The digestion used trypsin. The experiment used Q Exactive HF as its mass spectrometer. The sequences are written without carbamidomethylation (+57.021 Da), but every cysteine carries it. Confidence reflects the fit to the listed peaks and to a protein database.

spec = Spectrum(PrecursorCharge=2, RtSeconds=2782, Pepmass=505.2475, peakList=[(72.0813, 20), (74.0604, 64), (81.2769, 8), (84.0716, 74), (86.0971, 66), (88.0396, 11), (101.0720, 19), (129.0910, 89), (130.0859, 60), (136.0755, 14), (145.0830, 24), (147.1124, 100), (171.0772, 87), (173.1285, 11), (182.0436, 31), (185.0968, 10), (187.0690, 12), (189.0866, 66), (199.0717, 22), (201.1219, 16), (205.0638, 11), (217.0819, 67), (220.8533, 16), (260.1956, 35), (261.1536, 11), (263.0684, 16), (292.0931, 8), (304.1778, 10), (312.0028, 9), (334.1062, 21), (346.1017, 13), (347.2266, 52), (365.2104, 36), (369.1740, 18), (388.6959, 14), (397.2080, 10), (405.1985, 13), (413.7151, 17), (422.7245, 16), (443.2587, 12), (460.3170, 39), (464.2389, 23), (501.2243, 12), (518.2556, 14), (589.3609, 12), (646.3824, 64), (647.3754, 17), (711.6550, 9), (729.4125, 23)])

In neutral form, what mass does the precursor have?
1008.480 Da; that is (m/z − 1.00728) times 2.

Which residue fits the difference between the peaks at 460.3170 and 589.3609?
The residue mass of glutamate (E) is 129.0426, which matches the gap of 129.0439.

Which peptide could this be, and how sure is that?
TDM[Oxidation]GELSIK
How sure: 0.99

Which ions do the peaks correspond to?
  74.0604 a1+
  86.0971 imm. L/I
  88.0396 imm. D
  130.0859 y1-NH3+
  147.1124 y1+
  173.1285 LS-CO internal
  187.0690 GE internal
  189.0866 a2+
  199.0717 b2-H2O+
  201.1219 LS internal
  205.0638 M[Oxidation]G internal
  217.0819 b2+
  260.1956 y2+
  263.0684 DM[Oxidation] internal
  334.1062 M[Oxidation]GE internal
  346.1017 b3-H2O+
  347.2266 y3+
  365.2104 y7-CH4SO++
  388.6959 y7-NH3++
  397.2080 y7++
  460.3170 y4+
  589.3609 y5+
  646.3824 y6+
  729.4125 y7-CH4SO+

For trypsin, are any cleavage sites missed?
No, none.

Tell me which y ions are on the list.
y1, y2, y3, y4, y5, y6 and y7.